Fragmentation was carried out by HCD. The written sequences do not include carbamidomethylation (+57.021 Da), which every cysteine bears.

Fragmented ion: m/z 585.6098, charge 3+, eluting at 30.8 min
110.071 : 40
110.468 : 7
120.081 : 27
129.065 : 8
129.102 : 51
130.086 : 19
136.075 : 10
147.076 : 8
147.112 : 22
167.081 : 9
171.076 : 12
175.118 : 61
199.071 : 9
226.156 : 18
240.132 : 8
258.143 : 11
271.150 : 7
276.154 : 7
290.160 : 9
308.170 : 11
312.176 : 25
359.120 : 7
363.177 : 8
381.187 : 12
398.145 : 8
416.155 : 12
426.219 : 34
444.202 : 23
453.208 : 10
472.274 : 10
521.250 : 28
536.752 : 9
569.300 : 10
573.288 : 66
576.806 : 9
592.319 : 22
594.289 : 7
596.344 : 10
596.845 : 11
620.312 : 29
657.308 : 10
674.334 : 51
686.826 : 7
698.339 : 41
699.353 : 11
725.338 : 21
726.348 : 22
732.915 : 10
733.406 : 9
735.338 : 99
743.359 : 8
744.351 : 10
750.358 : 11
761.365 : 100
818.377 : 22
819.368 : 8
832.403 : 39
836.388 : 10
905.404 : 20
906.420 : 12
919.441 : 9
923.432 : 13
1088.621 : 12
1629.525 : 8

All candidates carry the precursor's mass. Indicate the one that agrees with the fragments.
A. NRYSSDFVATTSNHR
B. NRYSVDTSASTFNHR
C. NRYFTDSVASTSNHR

B, namely NRYSVDTSASTFNHR. In terms of matched b and y ions, the counts are 5 for A, 14 for B and 4 for C.

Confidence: 99%
Marked peaks: 110.071 = imm(H) | 120.081 = imm(F) | 136.075 = imm(Y) | 175.118 = y1 | 271.150 = b2 | 312.176 = y2 | 381.187 = y6^2+ | 426.219 = y3 | 453.208 = b8-H2O^2+ | 521.250 = b4 | 573.288 = y4 | 592.319 = a5 | 620.312 = b5 | 657.308 = y5-NH3 | 674.334 = y5 | 735.338 = b6 | 743.359 = y6-H2O | 761.365 = y6 | 818.377 = b7-H2O | 819.368 = b7-NH3 | 832.403 = y7 | 836.388 = b7 | 905.404 = b8-H2O | 919.441 = y8